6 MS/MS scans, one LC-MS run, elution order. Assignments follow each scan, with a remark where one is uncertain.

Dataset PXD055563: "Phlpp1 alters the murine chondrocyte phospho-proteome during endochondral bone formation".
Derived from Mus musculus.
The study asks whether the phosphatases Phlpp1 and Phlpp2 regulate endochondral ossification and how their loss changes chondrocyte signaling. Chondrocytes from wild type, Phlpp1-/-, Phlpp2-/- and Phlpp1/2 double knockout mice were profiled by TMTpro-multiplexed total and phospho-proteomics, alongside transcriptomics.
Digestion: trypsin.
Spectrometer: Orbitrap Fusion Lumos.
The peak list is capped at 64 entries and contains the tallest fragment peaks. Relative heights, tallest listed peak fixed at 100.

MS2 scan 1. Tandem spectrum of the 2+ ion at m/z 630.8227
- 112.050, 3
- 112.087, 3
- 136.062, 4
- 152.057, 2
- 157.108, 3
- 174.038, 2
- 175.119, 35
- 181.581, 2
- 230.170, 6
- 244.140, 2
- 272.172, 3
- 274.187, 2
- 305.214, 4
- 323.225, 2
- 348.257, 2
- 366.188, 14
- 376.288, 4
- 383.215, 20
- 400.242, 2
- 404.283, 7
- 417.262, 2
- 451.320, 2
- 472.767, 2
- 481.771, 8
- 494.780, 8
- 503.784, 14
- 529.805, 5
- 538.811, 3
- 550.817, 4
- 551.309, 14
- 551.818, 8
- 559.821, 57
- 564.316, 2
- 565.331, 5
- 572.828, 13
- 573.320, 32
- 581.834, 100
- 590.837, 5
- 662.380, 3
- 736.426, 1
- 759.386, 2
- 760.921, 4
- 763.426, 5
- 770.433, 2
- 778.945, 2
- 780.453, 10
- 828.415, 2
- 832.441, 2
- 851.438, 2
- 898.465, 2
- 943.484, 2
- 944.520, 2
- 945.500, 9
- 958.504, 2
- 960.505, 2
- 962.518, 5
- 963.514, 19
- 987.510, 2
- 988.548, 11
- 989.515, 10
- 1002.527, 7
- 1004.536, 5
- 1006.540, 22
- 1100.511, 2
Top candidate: [+304.2071]-VSGNTS[+79.9663]RR
How sure: 98%
Marked peaks: y1 at 175.119; b1 at 404.283; b4 at 662.380; b5 at 763.426; y1-18 at 157.108; y3-98 at 400.242; y7-98 at 759.386; b6-98 at 832.441; b7-98 at 988.548; b7-98(2+) at 494.780; a1 at 376.288; precursor-98(2+) at 581.834; imm(R-17) at 112.087; intact tag at 305.214

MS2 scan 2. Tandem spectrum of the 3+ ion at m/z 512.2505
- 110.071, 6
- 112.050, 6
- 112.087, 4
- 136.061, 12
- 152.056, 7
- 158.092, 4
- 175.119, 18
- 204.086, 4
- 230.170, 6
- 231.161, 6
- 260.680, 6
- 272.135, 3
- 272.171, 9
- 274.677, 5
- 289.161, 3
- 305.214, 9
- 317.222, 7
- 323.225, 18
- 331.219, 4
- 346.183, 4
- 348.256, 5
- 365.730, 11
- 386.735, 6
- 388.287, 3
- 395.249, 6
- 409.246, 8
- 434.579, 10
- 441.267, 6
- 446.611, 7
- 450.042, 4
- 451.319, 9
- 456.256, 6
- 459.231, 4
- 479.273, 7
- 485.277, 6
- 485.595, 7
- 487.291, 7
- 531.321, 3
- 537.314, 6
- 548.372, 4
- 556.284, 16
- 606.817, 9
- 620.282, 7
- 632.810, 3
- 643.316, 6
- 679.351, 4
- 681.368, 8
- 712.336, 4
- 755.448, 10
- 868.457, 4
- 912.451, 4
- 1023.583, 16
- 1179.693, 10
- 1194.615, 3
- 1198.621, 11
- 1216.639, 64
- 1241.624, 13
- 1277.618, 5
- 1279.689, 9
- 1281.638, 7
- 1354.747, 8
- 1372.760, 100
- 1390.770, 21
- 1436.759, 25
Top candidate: [+304.2071]-RSIS[+79.9663]SPSM[+15.9949]NR
How sure: 75%
Runners-up: [+304.2071]-RSISS[+79.9663]PSM[+15.9949]NR [15%]
The peaks do not settle the modification site.
Marked peaks for the leading candidate: y1 at 175.119; y2 at 289.161; y5 at 620.282; b1(2+) at 231.161; b2(2+) at 274.677; b3(2+) at 331.219; y1-17 at 158.092; y2-17 at 272.135; y4-64 at 459.231; y5-64 at 556.284; y6-64 at 643.316; b2-17 at 531.321; b4-98(2+) at 365.730; b5-98(2+) at 409.246; imm(R-17) at 112.087; intact tag at 305.214

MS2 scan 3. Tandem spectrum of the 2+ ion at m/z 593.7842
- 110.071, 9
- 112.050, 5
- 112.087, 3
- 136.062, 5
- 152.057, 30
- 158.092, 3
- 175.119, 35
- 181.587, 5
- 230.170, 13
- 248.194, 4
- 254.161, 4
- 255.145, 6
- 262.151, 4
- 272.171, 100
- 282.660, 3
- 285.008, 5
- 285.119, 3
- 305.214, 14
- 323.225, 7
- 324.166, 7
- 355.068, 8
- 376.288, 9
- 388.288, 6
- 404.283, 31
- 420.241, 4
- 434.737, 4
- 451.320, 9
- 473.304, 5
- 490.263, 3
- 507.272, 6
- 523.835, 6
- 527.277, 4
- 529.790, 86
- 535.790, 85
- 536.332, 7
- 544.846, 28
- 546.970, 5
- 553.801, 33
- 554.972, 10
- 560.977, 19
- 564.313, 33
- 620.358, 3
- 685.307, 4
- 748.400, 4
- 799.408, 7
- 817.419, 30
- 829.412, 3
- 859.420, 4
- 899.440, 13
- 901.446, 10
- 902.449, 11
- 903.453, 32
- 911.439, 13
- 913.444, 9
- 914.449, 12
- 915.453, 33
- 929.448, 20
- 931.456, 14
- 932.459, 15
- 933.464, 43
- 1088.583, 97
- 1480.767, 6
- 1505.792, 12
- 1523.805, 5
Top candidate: [+304.2071]-VC[+57.0215]PSS[+79.9663]PR
How sure: 98%
Marked peaks: y1 at 175.119; y2 at 272.171; b1 at 404.283; b2 at 564.313; b4 at 748.400; y1-17 at 158.092; y2-18 at 254.161; y2-17 at 255.145; y6-98 at 685.307; b5-98 at 817.419; a1 at 376.288; imm(R-17) at 112.087; intact tag at 305.214

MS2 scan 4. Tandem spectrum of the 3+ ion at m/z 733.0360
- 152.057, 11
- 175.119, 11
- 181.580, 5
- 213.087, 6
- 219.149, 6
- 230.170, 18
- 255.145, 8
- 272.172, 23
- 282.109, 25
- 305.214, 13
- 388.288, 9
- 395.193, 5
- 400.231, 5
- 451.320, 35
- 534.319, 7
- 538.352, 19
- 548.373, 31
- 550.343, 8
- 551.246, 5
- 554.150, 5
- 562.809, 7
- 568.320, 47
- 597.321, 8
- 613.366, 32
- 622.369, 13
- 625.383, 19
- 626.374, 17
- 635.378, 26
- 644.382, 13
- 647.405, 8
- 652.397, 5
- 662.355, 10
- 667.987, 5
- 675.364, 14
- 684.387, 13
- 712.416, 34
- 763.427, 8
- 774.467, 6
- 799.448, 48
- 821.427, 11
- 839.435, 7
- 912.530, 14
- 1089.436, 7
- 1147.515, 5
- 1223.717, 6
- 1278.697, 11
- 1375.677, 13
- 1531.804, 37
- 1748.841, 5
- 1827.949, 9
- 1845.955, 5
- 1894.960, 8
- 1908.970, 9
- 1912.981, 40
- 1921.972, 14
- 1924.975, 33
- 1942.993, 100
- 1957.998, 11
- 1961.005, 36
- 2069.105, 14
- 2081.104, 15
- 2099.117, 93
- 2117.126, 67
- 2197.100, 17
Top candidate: [+304.2071]-TQLSTSAERPSS[+79.9663]PAQPR
How sure: 45%
Runners-up: [+304.2071]-TQLS[+79.9663]TSAERPSSPAQPR [20%]; [+304.2071]-TQLST[+79.9663]SAERPSSPAQPR [10%]; [+304.2071]-TQLSTSAERPS[+79.9663]SPAQPR [5%]
The peaks do not settle the modification site.
Marked peaks for the leading candidate: y1 at 175.119; y2 at 272.172; y3 at 400.231; y5 at 568.320; b2 at 534.319; b3 at 647.405; b9 at 1278.697; y2-17 at 255.145; y8-98 at 821.427; b12-98 at 1531.804; b15-98 at 1827.949; precursor at 2197.100; intact tag at 305.214

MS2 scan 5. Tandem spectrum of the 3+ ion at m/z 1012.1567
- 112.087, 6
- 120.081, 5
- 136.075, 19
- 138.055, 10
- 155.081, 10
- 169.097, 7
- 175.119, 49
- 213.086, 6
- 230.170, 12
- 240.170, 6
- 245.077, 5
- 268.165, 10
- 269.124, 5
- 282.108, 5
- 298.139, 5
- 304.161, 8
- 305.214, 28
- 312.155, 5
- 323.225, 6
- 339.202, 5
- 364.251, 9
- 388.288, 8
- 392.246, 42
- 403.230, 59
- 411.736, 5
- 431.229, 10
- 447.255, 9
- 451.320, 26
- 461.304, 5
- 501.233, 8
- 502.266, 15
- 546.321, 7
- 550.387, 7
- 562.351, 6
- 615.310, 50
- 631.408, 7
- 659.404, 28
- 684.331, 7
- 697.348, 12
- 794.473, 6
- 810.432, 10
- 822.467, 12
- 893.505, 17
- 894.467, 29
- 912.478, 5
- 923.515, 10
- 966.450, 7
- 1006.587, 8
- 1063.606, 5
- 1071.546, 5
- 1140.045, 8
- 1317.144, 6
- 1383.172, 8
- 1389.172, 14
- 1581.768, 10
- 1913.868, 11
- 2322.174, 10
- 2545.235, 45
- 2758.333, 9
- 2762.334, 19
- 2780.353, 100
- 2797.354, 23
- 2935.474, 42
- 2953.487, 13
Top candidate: [+304.2071]-SPGLYAIGYEEC[+57.0215]IERPLS[+79.9663]PDVER
How sure: 99%
Marked peaks: y1 at 175.119; y2 at 304.161; y3 at 403.230; y5 at 615.310; b1 at 392.246; b3 at 546.321; b4 at 659.404; b5 at 822.467; b6 at 893.505; b7 at 1006.587; b8 at 1063.606; y4-17 at 501.233; y6-98 at 684.331; y8-98 at 894.467; y13-98 at 1581.768; y22-98 at 2545.235; b18-98 at 2322.174; a1 at 364.251; a2 at 461.304; a4 at 631.408; a5 at 794.473; PG internal at 155.081; PD internal at 213.086; PGL internal at 268.165; PDV internal at 312.155; PGLY internal at 431.229; PGLYA internal at 502.266; imm(R-17) at 112.087; imm(Y) at 136.075; intact tag at 305.214

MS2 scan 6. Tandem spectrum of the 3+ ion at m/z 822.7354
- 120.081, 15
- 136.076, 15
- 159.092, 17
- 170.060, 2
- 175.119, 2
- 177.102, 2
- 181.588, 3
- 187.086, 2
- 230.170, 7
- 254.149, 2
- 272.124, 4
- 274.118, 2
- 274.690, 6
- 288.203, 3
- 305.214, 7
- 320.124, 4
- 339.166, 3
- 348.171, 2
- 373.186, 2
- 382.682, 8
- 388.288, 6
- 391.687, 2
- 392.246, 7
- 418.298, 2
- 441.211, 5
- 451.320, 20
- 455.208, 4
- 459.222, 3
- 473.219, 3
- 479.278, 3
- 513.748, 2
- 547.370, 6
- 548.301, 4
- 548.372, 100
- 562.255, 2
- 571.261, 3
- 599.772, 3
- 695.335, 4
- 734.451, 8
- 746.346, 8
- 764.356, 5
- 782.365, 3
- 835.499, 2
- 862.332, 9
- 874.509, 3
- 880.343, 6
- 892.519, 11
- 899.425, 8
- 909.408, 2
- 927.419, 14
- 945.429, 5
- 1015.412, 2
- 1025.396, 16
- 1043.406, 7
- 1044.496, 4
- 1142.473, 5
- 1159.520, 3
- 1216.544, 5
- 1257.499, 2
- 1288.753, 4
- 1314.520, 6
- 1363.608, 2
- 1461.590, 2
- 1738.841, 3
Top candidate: [+304.2071]-SSS[+79.9663]M[+15.9949]SYVDGFIGTWPK[+304.2071]
How sure: 95%
Marked peaks: y1 at 451.320; y2 at 548.372; y2(2+) at 274.690; y3 at 734.451; y4 at 835.499; y5 at 892.519; b1 at 392.246; b2 at 479.278; b5 at 880.343; b6 at 1043.406; b7 at 1142.473; b8 at 1257.499; b9 at 1314.520; b10 at 1461.590; y5-18 at 874.509; b3-98 at 548.301; b4-98 at 695.335; b5-98 at 782.365; b5-18 at 862.332; b6-98 at 945.429; b6-18 at 1025.396; b7-98 at 1044.496; b8-98 at 1159.520; b9-98 at 1216.544; b10-98 at 1363.608; a6 at 1015.412; VDG internal at 272.124; DGF internal at 320.124; imm(F) at 120.081; imm(Y) at 136.076; imm(W) at 159.092; intact tag at 305.214